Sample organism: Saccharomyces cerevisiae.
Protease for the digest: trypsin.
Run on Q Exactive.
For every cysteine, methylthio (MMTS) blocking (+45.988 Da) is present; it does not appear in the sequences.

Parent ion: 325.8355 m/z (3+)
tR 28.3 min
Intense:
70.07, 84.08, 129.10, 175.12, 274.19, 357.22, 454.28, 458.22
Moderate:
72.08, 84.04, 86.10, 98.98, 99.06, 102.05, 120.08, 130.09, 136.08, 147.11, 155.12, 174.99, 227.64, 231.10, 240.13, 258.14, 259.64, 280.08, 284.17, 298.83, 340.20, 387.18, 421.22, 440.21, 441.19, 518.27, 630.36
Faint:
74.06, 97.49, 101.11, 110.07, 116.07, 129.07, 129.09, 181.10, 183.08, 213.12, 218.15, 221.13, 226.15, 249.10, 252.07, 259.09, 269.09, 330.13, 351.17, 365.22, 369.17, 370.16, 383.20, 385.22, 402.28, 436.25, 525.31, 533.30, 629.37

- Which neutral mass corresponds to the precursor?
  Subtract 1.00728 from the m/z and multiply the result by 3: 974.485 Da.

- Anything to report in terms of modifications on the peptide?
  Yes. What should be reported: oxidation on M6.

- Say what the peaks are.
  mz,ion
84.08,immonium K-NH3
70.07,immonium P
274.19,y2
454.28,y4-CH4SO
357.22,y3-CH4SO
175.12,y1
458.22,b4
227.64,y4-CH4SO²⁺
421.22,y3
259.64,y4²⁺
72.08,immonium V
84.04,immonium E-H2O
240.13,b2-H2O
102.05,immonium E
518.27,y4
441.19,b4-NH3
387.18,b3
440.21,b4-H2O
258.14,b2
370.16,b3-NH3
525.31,y5-CH4SO
351.17,y6-NH3²⁺
101.11,a1
330.13,internal EEA
369.17,b3-H2O

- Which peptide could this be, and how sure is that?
  KEEAPM[Oxidation]VR, very high, 99%
Probably co-isolated: SKKPPAFAK (3+, m/z 325.20): y1 147.11, y2 218.15, y3 365.22, y4 436.25, y5 533.30, y6 630.36